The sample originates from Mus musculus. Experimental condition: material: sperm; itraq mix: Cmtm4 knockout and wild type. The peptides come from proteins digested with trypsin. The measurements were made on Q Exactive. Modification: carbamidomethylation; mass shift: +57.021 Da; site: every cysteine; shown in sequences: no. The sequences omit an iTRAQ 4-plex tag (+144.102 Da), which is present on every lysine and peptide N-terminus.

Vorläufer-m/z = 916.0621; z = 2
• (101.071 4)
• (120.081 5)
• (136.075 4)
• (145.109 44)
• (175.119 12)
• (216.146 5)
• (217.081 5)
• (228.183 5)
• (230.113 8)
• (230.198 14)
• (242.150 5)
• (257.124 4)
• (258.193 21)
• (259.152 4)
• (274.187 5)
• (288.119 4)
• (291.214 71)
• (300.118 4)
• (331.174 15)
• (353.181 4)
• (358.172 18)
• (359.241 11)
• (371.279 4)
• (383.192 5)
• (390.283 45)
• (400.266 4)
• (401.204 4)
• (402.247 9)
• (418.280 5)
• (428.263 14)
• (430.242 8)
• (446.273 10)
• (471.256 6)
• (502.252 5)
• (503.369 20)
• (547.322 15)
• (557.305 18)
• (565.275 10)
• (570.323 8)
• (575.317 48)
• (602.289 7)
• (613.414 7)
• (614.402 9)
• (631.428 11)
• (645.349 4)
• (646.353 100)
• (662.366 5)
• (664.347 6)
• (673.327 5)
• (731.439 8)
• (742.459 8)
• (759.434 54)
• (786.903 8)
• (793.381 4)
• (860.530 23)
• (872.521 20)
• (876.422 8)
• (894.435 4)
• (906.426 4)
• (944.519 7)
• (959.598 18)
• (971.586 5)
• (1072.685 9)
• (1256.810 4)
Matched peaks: y1 +K (291.214); y2 +V (390.283); y3 +L (503.369); y4 +Q (631.428); y6 +TQ (860.530); y7 +V (959.598); y8 +L (1072.685); y10 +AL (1256.810); b1 +I (258.193); b2 +T (359.241); b3 +S (446.273); b4 +E (575.317); b5 +A (646.353); b6 +L (759.434); b7 +L (872.521); b8 +V (971.586); y1-NH3 (274.187); y4-H2O (613.414); y4-NH3 (614.402); y5-NH3 (742.459); b3-H2O (428.263); b4-H2O (557.305); a1 (230.198); a3 (418.280); a4 (547.322); a6 (731.439); internal-SE (217.081); internal-TQ (230.113); internal-QL (242.150); internal-QQ (257.124); internal-SEA (288.119); internal-TQQ (358.172); internal-SEAL (401.204); internal-TQQL (471.256); Q immonium (101.071); cleaved tag (145.109)
Peptide candidates:
* ITSEALLVTQQLVK - confident
Formula: C77[13C]6H147N19[15N]2O24 | Calculated mass: 1830.1070 Da | Mass error: +1.5 ppm | Cleavages seen: 12 of 13 | From protein: Cullin-associated NEDD8-dissociated protein 1 (Cand1, Q6ZQ38) | Neutral mass: 1830.110 Da